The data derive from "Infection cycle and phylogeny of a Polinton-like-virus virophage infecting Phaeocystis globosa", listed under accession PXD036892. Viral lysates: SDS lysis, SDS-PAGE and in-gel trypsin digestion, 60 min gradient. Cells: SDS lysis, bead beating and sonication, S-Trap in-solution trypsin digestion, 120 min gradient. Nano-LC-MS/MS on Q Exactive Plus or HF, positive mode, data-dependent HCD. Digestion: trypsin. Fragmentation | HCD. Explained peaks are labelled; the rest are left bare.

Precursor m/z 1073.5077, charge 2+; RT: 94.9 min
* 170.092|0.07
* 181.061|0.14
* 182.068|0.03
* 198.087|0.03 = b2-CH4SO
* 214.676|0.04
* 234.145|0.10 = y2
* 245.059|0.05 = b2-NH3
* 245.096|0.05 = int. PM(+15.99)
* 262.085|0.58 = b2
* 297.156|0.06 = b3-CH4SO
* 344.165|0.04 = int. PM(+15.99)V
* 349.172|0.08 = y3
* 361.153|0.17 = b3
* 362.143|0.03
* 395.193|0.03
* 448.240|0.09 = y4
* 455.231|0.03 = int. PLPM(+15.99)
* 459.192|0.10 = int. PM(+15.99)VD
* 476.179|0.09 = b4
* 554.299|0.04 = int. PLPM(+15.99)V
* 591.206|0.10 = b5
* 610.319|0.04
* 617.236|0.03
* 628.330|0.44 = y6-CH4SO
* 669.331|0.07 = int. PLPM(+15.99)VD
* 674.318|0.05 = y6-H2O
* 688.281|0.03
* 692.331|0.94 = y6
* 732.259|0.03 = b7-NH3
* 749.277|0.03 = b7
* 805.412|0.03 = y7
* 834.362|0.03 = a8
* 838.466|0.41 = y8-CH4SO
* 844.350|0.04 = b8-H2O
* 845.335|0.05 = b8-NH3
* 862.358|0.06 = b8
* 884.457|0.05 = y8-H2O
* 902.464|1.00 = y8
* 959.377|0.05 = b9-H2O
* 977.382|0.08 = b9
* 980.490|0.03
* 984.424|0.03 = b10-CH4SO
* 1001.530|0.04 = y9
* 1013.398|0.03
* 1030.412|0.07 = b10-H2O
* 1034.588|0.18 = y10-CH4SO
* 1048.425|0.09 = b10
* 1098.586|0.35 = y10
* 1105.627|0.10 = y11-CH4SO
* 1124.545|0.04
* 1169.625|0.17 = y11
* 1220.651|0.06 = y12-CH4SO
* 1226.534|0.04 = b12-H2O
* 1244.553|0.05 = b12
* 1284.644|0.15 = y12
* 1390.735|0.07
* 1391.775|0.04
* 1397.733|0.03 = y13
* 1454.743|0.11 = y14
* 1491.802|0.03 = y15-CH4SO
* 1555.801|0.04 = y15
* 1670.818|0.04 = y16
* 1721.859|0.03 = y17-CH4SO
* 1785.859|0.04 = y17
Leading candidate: NM(+15.99)VDDTGLDAPVPLPM(+15.99)VDSK
Match probability: 99%
Elemental formula: C90H148N22O34S2
Monoisotopic mass: 2144.9970 Da
Backbone bonds with an ion: 16 of 19
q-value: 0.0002
From protein: SKP1 component dimerisation domain-containing protein (PCOR1465_LOCUS1460, A0A7S1HR93)
Position in protein: 31-50
Observed mass: 2145.001 Da
Order not fixed by the main ion series: N1-M2, P15-M16, S19-K20